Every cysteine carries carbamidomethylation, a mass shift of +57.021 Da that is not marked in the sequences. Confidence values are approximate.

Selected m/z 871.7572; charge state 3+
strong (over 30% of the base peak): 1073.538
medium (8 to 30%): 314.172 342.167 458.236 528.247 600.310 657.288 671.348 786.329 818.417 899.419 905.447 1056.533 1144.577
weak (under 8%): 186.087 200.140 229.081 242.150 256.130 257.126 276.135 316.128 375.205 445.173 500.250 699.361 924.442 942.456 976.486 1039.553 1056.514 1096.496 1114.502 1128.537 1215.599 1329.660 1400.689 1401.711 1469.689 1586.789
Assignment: (+42.01)-ADLWEELQSVANAAPASFAAAPGER
ID confidence: secure
Alternatives: none
Elemental formula: C115H173N31O39; Calculated monoisotopic mass: 2612.2507 Da; Error: -0.4 ppm; Intensity explained: 91%; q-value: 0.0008; Protein: Annexin (anxa3a, A0A8M1N272); Position in protein: 2-26; Residues whose order the peaks leave open: A1-D2, P22-R25
Assignments: 186.087: AN internal, 229.081: b2, 242.150: LQ internal, 256.130: PAS internal, 257.126: ANA internal, 314.172: a3, 316.128: WE internal, 342.167: b3, 445.173: WEE internal, 458.236: y4, 500.250: a4, 528.247: b4, 600.310: y6, 657.288: b5, 671.348: y7, 786.329: b6, 818.417: y8, 899.419: b7, 905.447: y9, 976.486: y10, 1056.514: y11-NH3, 1073.538: y11, 1096.496: b9-H2O, 1114.502: b9, 1144.577: y12, 1215.599: y13, 1329.660: y14, 1400.689: y15, 1469.689: b13, 1586.789: y17

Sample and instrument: This one is from Danio rerio. The sample: material: regenerating mandible tissue. The sample was digested using trypsin. The instrument used was Q Exactive HF. Fragments with a clear isotope pattern were recalculated as singly charged ions.